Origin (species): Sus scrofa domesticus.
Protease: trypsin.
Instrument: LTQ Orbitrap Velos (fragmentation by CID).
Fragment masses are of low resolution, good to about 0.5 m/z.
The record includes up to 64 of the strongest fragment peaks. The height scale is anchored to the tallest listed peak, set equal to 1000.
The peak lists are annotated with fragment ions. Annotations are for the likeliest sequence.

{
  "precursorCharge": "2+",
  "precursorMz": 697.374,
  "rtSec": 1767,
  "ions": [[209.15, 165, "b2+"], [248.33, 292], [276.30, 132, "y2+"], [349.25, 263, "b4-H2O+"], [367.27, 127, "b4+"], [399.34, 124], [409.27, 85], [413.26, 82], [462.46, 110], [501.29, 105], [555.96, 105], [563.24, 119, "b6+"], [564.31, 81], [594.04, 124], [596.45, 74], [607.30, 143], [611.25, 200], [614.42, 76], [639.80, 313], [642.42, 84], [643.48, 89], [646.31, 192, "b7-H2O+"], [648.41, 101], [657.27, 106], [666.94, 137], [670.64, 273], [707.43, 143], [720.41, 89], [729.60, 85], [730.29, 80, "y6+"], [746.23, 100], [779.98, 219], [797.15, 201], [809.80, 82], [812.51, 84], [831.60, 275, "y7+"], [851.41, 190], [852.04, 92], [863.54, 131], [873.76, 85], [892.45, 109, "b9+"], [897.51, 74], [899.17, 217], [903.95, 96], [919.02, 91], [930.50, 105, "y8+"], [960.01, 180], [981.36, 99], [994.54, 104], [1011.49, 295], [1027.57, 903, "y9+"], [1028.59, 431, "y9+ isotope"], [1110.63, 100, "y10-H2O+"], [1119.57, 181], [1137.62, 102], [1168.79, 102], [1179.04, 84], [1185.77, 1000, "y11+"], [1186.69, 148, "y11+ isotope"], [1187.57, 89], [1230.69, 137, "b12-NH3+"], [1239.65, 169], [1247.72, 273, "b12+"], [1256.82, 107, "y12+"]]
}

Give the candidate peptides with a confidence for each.
HAGTPVTNNLLEK
Assignment confidence: confident, 99%
Other contenders: none

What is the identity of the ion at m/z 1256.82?
m/z 1256.82 is identified as y12+, representing the last 12 residues (AGTPVTNNLLEK), charge 1+.

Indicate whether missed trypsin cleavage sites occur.
The peptide contains none.